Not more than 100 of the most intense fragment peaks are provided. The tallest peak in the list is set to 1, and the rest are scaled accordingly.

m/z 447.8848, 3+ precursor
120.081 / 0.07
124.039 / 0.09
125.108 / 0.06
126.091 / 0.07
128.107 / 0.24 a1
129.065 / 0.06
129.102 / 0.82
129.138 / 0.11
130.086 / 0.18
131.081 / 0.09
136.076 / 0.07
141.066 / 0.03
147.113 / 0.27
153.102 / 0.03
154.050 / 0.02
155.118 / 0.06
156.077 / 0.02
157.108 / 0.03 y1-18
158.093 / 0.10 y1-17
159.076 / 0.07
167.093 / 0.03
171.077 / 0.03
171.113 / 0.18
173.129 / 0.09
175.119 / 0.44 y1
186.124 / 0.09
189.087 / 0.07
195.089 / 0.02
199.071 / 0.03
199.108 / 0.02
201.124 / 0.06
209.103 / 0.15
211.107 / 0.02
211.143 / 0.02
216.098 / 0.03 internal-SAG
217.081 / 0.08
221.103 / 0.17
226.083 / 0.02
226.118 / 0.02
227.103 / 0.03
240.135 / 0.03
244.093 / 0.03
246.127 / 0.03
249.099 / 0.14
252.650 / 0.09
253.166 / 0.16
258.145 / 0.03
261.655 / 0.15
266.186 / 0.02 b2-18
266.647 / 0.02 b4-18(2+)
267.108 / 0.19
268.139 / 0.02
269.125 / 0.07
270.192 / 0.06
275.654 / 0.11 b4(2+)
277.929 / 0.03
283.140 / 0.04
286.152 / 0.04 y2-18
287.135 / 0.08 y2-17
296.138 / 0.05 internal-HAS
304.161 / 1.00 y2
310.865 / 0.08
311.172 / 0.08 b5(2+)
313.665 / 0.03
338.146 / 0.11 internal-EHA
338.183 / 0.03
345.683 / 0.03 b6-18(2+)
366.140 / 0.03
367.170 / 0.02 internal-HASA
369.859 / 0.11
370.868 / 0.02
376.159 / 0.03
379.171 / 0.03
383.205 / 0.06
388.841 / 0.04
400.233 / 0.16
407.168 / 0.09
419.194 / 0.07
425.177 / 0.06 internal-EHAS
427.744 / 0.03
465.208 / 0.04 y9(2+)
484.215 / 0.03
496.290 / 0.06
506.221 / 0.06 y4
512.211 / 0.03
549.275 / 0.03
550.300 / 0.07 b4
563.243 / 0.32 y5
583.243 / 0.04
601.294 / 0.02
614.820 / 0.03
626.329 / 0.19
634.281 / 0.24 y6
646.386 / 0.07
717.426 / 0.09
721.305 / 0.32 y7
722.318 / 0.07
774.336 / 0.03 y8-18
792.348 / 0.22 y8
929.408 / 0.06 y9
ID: (+42.01)-LKEHASAGSDER, high
Modifications: acetylation on the N-terminus
Calculated monoisotopic mass: 1340.6321 Da
Matched intensity: 40%
Backbone bonds with an ion: 8 of 11
Measured neutral mass: 1340.633 Da

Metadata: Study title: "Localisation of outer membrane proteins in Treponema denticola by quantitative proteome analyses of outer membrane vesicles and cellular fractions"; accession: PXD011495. Sample: Treponema denticola ATCC 35405. Experimental condition: strain: ATCC 35405. The protease used was trypsin. The spectra come from Q Exactive, and fragmentation was by HCD.